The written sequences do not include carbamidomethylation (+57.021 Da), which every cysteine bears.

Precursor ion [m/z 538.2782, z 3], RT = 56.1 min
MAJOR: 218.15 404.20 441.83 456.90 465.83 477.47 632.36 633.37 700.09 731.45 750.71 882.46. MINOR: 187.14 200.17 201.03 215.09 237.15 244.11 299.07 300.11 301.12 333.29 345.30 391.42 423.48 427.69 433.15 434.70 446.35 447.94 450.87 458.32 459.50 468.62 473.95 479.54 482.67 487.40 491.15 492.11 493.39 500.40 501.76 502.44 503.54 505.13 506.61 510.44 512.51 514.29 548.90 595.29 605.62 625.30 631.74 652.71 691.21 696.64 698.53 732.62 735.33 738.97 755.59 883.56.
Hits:
* LTDKYNFVDIADAK	99%
Modifications: none | Formula: C73H113N17O24 | Precursor error: -1.0 ppm | Explained intensity: 55% | Order not fixed by the main ion series: D3-K4, Y5-N6, D9-I10, A11-D12, A13-K14
Assignments:
* 218.15 = y2+
* 404.20 = y4+
* 632.36 = y6+
* 731.45 = y7+
* 700.09 = y12++
* 750.71 = y13++
* 215.09 = b2+
* 458.32 = b4+
* 735.33 = b6+
* 882.46 = b7+
* 441.83 = b7++
* 200.17 = y2-H2O+
* 187.14 = a2+
* 633.37 = y6+ iso1
* 732.62 = y7+ iso1
* 883.56 = b7+ iso1

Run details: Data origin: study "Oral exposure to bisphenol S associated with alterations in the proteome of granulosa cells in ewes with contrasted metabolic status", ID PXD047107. Biological source: Ovis aries. Granulosa cells lysed in SDS buffer; 50 µg protein run on SDS-PAGE, cut into 4 strips, in-gel reduced, alkylated, trypsin digested, C18 cleaned; nanoLC (C18, 90 min gradient) on LTQ Orbitrap Velos Pro, positive DDA top-20 CID. The sample: strain: Ile-de-France; material: granulosa cells from preovulatory follicles; fraction: gel band 4. Protease: trypsin. The data come from LTQ Orbitrap Velos. Fragment m/z values are accurate only to about 0.5.